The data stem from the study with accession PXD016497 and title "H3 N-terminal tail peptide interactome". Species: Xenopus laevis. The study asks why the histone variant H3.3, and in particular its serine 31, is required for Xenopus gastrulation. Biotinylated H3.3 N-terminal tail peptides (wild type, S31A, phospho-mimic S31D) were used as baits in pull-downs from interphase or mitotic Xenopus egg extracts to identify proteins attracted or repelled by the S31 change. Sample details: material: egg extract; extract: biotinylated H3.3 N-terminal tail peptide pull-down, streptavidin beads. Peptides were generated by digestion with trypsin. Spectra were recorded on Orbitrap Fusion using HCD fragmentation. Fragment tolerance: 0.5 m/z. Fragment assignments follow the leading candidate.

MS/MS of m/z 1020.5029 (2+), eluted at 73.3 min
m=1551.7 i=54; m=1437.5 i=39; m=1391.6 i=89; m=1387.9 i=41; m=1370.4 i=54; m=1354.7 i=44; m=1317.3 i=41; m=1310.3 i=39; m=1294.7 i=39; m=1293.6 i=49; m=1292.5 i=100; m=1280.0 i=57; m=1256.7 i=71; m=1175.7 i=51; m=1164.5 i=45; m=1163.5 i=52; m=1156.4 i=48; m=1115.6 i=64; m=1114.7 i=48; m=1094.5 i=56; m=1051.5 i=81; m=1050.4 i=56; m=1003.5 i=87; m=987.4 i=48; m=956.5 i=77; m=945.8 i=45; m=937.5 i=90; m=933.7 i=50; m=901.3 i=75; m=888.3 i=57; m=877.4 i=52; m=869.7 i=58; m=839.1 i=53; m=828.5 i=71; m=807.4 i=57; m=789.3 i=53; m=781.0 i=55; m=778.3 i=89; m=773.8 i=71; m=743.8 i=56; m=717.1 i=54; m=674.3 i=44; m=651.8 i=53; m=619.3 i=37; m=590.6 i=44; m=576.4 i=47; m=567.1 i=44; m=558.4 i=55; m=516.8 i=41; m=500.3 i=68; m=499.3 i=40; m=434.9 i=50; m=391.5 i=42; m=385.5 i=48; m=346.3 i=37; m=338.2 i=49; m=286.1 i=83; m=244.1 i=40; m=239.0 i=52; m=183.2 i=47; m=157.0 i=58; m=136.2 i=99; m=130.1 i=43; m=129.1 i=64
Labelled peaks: 576.4 = y5, 1050.4 = y9, 1163.5 = y10 +L, 1292.5 = y11 +E, 1391.6 = y12 +V, 828.5 = y14++ +TY, 157.0 = b2 +VG, 286.1 = b3 +E, 877.4 = b8, 129.1 = a2, 136.2 = Imm-Y, 1164.5 = y10 13C, 1293.6 = y11 13C
Candidates:
1. VGEVTYVELLMDDEGKSR 0.99
Formula: C87H142N22O32S | Precursor mass error: +1.5 ppm | Matched intensity: 24% | Backbone bonds with an ion: 8 of 17 | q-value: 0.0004 | Neutral mass: 2038.991 Da | Residues the ladder does not order: V1-G2, T5-Y6, L10-D13, E14-R18